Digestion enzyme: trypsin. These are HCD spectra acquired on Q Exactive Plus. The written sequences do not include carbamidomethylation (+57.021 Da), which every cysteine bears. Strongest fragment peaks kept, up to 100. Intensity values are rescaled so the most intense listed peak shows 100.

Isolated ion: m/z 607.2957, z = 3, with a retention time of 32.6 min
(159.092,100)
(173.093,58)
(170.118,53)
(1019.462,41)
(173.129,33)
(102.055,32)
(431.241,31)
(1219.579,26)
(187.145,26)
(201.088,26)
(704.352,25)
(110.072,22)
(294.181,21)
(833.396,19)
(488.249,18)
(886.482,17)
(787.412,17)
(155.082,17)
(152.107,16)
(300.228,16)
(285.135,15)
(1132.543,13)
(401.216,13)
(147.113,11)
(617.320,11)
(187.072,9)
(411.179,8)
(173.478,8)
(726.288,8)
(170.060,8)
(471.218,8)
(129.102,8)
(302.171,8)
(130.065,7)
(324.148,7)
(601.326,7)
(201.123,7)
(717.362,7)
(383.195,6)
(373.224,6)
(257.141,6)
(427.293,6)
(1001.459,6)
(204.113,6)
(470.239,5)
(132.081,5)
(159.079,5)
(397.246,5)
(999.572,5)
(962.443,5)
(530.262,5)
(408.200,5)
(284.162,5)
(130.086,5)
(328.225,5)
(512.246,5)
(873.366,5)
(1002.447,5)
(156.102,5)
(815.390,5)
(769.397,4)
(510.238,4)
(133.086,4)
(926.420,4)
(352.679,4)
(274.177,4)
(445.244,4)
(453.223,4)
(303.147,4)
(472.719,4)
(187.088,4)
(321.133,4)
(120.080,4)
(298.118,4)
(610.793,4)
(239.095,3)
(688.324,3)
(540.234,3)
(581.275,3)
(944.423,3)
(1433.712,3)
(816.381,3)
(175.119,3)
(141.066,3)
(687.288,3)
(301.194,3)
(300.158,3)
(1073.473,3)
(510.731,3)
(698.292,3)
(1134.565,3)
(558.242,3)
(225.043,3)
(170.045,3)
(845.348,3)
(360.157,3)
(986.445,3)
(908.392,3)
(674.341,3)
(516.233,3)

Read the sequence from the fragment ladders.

The neutral mass is 1818.865 Da for the 3+ precursor at m/z 607.2957.

Here is the y series, read from the C-terminus and starting from water plus a proton (19.018):
y1 147.113: +128.095 = K
y2 294.181: +147.068 = F
y3 431.241: +137.060 = H
y4 617.320: +186.079 = W
y5 704.352: +87.032 = S
y6 833.396: +129.044 = E
y7 962.443: +129.047 = E
y8 1019.462: +57.019 = G
y9 1132.543: +113.081 = L/I
y10 1219.579: +87.036 = S
y? 1433.712: +214.133 = a mass that would fit L/I + T
From the last y ion to the intact peptide (MH+): 386.16 = an open gap

We read the b series from the N-terminus, starting from a proton (1.007):
b2 201.088: +200.081 = a mass that would fit A + E
b? 688.324: +487.236 = an open gap

Given the precursor mass, the b ion at 201.088 and the y ion at 1433.712 break bonds that are 186.08 apart: W

Together the steps give {200.081}W{214.133}SLGEESWHFK, with each open stretch written as its mass. Read L as L or I.

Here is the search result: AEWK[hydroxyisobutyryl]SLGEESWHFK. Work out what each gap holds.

- AE: calculated 200.080, observed 200.081
- K[hydroxyisobutyryl]: calculated 214.132, observed 214.133
Calculated mass 1818.858 Da; observed 1818.865 Da.

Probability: 0.90
Explained peaks: imm E (102.06), imm H (110.07), imm F (120.08), y1-H2O (129.10), y1-NH3 (130.09), y1 (147.11), int. GE-CO (159.08), imm W (159.09), a2 (173.09), int. SL-CO (173.13), int. GE (187.07), b2 (201.09), int. SL (201.12), int. HF-CO (257.14), int. K[hydroxyisobutyryl]S-CO (274.18), int. K[hydroxyisobutyryl]S-H2O (284.16), int. HF (285.14), y2 (294.18), int. LGE (300.16), int. K[hydroxyisobutyryl]S (302.17), int. WH (324.15), y5^2+ (352.68), b6^2+ (401.22), y6-H2O^2+ (408.20), int. SWH (411.18), y3 (431.24), int. WK[hydroxyisobutyryl]S-H2O (470.24), int. WHF (471.22), y7-H2O^2+ (472.72), int. WK[hydroxyisobutyryl]S (488.25), y8^2+ (510.24), int. EWK[hydroxyisobutyryl] (530.26), y4 (617.32), b5 (688.32), y5 (704.35), y11^2+ (717.36), y6-H2O (815.39), y6-NH3 (816.38), y6 (833.40), y7-H2O (944.42), y7 (962.44), y8-H2O (1001.46), y8-NH3 (1002.45), y8 (1019.46), y9 (1132.54), y10 (1219.58), y11 (1433.71)